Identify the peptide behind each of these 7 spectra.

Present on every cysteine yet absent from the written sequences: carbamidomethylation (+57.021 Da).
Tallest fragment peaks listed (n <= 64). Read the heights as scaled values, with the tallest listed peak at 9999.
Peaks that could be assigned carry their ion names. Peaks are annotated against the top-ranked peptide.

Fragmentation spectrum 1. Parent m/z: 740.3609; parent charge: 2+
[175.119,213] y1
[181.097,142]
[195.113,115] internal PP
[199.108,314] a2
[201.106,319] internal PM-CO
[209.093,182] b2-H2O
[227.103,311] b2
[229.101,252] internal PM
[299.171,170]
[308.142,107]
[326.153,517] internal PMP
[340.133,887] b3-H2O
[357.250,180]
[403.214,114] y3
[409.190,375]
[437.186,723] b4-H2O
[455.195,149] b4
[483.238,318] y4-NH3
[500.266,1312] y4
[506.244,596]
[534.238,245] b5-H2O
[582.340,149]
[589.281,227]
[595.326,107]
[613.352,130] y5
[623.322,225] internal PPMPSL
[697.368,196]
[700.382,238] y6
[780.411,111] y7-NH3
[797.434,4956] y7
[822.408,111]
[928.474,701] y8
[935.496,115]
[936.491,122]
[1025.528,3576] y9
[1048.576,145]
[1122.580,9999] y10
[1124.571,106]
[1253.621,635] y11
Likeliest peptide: EPMPPMPSLPPMR (near certain)
Calculated monoisotopic mass: 1478.7084 Da
Matched intensity: 90%
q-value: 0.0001
Precursor neutral mass: 1478.707 Da

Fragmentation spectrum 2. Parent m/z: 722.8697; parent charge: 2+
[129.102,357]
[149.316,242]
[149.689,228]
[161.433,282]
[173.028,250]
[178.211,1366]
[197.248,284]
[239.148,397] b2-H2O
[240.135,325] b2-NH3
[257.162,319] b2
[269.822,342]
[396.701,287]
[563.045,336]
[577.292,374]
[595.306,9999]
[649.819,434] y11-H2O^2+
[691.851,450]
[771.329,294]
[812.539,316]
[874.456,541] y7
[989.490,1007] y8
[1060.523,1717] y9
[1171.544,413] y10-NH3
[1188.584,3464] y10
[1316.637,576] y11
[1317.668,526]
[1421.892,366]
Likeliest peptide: KQQADMQLQQAR (very likely)
Calculated monoisotopic mass: 1443.7252 Da
Matched intensity: 36%
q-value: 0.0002
Species: Trichoplusia ni
Precursor neutral mass: 1443.725 Da

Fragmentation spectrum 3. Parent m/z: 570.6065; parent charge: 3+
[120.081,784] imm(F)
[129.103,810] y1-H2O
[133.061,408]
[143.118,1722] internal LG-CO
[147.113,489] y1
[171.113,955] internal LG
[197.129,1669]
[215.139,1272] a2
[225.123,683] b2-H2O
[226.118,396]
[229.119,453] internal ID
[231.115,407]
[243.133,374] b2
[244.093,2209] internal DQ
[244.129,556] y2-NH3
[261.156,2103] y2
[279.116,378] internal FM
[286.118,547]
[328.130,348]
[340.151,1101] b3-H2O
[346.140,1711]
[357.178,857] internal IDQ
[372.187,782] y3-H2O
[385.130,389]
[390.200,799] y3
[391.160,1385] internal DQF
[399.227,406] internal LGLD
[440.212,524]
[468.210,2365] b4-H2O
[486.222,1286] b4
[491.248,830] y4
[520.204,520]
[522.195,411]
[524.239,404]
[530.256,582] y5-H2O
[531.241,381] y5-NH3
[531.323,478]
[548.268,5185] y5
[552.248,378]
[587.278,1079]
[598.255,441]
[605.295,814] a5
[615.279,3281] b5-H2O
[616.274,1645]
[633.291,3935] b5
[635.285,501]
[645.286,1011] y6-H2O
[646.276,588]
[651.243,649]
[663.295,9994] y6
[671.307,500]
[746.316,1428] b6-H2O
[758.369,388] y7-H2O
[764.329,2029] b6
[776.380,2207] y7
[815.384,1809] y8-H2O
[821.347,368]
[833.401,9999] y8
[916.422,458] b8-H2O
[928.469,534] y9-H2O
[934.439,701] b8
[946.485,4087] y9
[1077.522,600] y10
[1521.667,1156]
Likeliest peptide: EIDQFMLGLDGTENK (near certain)
Calculated monoisotopic mass: 1708.7978 Da
Matched intensity: 82%
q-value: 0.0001
Precursor neutral mass: 1708.798 Da

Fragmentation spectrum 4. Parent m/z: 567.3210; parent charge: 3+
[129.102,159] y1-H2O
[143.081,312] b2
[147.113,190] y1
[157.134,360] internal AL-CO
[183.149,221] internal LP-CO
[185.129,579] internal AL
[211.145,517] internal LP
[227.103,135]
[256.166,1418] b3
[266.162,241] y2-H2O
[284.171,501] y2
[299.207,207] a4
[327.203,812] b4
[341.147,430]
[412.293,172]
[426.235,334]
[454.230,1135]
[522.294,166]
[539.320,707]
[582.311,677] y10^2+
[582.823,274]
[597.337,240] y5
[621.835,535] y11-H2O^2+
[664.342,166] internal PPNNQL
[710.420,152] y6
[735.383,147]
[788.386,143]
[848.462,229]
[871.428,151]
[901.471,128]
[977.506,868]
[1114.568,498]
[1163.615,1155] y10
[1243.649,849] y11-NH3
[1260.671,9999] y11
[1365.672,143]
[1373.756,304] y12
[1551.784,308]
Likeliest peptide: AALALPPNNQLALEHK (near certain)
Calculated monoisotopic mass: 1698.9417 Da
Matched intensity: 77%
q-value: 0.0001
Species: Trichoplusia ni
Precursor neutral mass: 1698.941 Da

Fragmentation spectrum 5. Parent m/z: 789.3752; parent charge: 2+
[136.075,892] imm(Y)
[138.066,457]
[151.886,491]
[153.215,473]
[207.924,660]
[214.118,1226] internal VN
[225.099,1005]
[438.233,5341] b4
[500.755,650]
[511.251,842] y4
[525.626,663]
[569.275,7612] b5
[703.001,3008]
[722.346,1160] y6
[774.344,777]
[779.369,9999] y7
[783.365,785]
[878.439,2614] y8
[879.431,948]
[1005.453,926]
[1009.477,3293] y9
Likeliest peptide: (pyro)-QLVNMMVGPNNSYK (very likely)
Calculated monoisotopic mass: 1576.7378 Da
Matched intensity: 75%
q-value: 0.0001
Precursor neutral mass: 1576.736 Da

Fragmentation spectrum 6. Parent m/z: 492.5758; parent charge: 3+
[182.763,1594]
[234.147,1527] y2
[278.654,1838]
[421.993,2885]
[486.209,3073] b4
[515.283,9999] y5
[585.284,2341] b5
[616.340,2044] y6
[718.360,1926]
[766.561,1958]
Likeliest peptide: HQGYVSSTTPPSSK (very likely)
Calculated monoisotopic mass: 1474.7052 Da
Matched intensity: 65%
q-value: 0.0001
Species: Trichoplusia ni
Precursor neutral mass: 1474.706 Da

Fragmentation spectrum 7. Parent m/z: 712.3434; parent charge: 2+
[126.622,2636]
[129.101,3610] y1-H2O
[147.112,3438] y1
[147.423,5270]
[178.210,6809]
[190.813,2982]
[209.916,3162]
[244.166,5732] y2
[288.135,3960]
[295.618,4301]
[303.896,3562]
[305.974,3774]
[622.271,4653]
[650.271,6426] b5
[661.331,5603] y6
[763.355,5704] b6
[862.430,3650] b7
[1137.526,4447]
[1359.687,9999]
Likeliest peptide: (pyro)-QLCQHIVGM(ox)NPK (very likely)
Calculated monoisotopic mass: 1422.6748 Da
Matched intensity: 38%
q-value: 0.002
Species: Trichoplusia ni
Precursor neutral mass: 1422.672 Da

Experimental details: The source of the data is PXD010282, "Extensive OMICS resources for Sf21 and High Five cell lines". The study covers Spodoptera frugiperda and Trichoplusia ni. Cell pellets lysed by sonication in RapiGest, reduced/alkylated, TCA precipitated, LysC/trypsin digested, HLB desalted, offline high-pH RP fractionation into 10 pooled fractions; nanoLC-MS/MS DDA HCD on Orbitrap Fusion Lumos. Digested with trypsin. Processing: isotope clusters collapsed and converted to charge 1; other peaks left as measured.